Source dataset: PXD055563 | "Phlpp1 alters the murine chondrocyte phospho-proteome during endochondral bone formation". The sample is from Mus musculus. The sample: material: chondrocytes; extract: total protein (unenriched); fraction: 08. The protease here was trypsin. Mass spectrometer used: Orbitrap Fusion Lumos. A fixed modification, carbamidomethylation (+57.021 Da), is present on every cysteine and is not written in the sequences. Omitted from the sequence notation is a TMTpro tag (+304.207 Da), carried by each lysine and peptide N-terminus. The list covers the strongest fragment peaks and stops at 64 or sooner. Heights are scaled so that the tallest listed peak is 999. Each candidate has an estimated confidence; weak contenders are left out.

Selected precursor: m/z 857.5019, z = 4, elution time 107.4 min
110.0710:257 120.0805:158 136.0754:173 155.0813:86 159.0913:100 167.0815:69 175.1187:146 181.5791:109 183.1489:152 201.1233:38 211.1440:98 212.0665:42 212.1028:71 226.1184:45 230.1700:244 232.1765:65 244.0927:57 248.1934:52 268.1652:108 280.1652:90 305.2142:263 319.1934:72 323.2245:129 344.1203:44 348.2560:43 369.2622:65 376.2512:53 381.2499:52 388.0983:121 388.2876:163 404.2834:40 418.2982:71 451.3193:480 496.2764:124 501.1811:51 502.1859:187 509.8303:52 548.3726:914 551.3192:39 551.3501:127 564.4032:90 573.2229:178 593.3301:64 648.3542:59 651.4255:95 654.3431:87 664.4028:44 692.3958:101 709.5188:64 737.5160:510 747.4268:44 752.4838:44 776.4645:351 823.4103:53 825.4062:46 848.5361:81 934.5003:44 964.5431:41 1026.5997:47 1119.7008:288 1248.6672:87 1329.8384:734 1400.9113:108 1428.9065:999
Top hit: KPPSTPLVPGLLDQSNPLSTPMPK
Assignment confidence: 0.90
Alternative assignments: none
Chemical formula: C137[13C]21H263N31[15N]6O43S
Precursor error: +0.2 ppm
Bond coverage: 10 of 23
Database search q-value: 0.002
Neutral mass: 3425.978 Da
Assignments: 451.3193 = y1, 548.3726 = y2, 776.4645 = y4, 964.5431 = y6, 737.5160 = b1, 369.2622 = b1²⁺, 509.8303 = b4²⁺, 1119.7008 = b5, 1329.8384 = b7, 1428.9065 = b8, 848.5361 = b11²⁺, 551.3501 = b5-H2O²⁺, 709.5188 = a1, 1400.9113 = a8, 155.0813 = int PG, 183.1489 = int PL-CO, 201.1233 = int LS, 211.1440 = int PL, 212.1028 = int NP, 244.0927 = int DQ, 268.1652 = int PGL, 381.2499 = int PGLL, 496.2764 = int PSTPL, 593.3301 = int PPSTPL, 305.2142 = whole tag